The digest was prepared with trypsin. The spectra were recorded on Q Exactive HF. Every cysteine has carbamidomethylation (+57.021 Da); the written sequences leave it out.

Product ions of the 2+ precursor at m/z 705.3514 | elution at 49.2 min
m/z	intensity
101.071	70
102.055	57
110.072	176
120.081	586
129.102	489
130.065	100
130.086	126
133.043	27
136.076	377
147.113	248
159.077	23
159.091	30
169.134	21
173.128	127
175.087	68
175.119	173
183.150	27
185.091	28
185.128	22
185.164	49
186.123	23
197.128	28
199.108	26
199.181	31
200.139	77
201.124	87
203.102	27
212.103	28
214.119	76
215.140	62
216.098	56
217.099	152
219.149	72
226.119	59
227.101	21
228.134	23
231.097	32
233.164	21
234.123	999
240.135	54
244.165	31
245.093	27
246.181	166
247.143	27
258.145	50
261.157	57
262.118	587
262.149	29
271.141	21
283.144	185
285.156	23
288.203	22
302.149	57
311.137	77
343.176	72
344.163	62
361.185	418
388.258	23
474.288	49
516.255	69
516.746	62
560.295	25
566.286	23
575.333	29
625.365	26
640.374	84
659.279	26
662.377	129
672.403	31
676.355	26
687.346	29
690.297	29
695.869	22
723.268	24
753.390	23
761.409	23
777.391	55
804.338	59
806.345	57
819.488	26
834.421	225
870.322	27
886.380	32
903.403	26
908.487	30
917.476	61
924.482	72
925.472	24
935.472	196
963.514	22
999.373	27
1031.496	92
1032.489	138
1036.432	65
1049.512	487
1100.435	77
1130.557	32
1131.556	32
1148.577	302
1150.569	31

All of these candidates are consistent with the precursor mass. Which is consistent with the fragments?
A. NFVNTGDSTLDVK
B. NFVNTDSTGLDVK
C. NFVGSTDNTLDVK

NFVNTGDSTLDVK, labeled A. Matched b and y ions per candidate: 12 for A, 9 for B and 8 for C.

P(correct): 99%
Peak identities: 120.08 [imm. F], 129.10 [y1-H2O], 130.09 [y1-NH3], 147.11 [y1], 159.08 [internal TG], 186.12 [internal VN-CO], 197.13 [internal TL-H2O], 214.12 [internal VN], 215.14 [internal TL], 216.10 [internal NT], 219.15 [internal FV-CO], 234.12 [a2], 245.09 [b2-NH3], 246.18 [y2], 247.14 [internal FV], 262.12 [b2], 343.18 [b3-H2O], 344.16 [b3-NH3], 361.19 [b3], 474.29 [y4], 516.26 [y10-H2O^2], 516.75 [y10-NH3^2], 566.29 [y11-NH3^2], 575.33 [y5], 662.38 [y6], 777.39 [y7], 834.42 [y8], 935.47 [y9], 1031.50 [b10-H2O], 1032.49 [y10-NH3], 1049.51 [y10], 1130.56 [y11-H2O], 1131.56 [y11-NH3], 1148.58 [y11]